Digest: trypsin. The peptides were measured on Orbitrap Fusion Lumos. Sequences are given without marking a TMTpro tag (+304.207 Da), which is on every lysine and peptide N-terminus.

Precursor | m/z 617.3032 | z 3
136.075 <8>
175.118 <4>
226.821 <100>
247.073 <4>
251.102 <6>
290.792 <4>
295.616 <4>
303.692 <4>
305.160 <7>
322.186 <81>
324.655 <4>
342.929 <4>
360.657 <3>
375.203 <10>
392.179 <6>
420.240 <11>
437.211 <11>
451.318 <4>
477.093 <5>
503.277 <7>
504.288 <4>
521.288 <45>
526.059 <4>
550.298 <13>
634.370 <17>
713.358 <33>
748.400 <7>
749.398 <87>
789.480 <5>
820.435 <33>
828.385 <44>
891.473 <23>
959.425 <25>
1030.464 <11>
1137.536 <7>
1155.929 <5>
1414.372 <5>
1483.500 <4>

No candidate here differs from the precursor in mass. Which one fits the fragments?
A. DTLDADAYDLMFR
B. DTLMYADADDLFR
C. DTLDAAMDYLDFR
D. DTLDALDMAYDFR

It is C, DTLDAAMDYLDFR. The matched b and y ions number 8 for A, 6 for B, 15 for C and 9 for D.

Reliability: firm, 99%
Peak assignments: 749.398 b4, 322.186 y2, 521.288 b2, 828.385 y6, 713.358 y5, 820.435 b5, 959.425 y7, 891.473 b6, 634.370 b3, 550.298 y4, 1030.464 y8, 420.240 b1, 437.211 y3, 136.075 Imm-Y, 1137.536 b8, 305.160 y2-NH3, 503.277 b2-H2O, 392.179 int DYL, 175.118 y1, 247.073 int MD